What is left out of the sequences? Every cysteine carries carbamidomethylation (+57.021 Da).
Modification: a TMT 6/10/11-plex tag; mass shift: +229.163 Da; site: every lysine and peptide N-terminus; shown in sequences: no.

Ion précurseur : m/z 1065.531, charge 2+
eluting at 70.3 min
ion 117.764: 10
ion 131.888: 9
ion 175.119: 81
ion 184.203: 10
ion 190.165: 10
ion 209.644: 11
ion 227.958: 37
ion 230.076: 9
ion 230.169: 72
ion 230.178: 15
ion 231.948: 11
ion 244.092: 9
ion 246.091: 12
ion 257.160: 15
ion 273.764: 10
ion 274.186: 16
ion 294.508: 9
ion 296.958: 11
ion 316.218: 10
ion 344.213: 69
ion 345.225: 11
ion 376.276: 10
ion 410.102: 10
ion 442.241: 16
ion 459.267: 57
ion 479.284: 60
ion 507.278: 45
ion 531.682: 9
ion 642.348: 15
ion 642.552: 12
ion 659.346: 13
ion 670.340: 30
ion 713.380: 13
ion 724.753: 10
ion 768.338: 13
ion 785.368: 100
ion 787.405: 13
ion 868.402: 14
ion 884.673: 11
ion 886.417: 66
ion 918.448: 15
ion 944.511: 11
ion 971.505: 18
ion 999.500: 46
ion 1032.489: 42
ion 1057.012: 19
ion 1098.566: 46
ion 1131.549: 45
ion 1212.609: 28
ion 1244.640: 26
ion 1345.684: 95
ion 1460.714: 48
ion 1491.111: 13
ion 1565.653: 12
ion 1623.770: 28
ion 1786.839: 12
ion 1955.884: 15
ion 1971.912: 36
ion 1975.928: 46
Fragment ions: y1 = 175.119; y2 = 274.186; y3 = 345.225; y4 = 459.267; y6 = 659.346; y7 = 787.405; y8 = 918.448; y9 = 1032.489; y10 = 1131.549; y11 = 1244.640; y12 = 1345.684; y13 = 1460.714; y14 = 1623.770; y15 = 1786.839; b1 = 344.213; b2 = 507.278; b3 = 670.340; b4 = 785.368; b5 = 886.417; b6 = 999.500; b7 = 1098.566; b8 = 1212.609; y2-NH3 = 257.160; y4-NH3 = 442.241; b4-NH3 = 768.338; b5-H2O = 868.402; a1 = 316.218; a2 = 479.284; a3 = 642.348; a6 = 971.505; p-NH3++ = 1057.012; int EN = 244.092; int NM = 246.091; intact tag = 230.169
Call: NYYDTIVNMQAENAVR - confident, 99%
Mods: only the fixed ones; Chemical formula: C89[13C]4H145N24[15N]O30S; Monoisotopic mass: 2129.0414 Da; Measured neutral mass: 2129.047 Da; Residues the ladder does not order: A11-E12

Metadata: The sample was taken from Drosophila melanogaster. Conditions of this sample: material: embryos; time: 18-24 h after egg laying; extract: anti-HA immunoprecipitation; mixed conditions: BRWD3-HA IP and Oregon-R control IP, 3 replicates each. For digestion, trypsin was used. Setup: Orbitrap Fusion, HCD.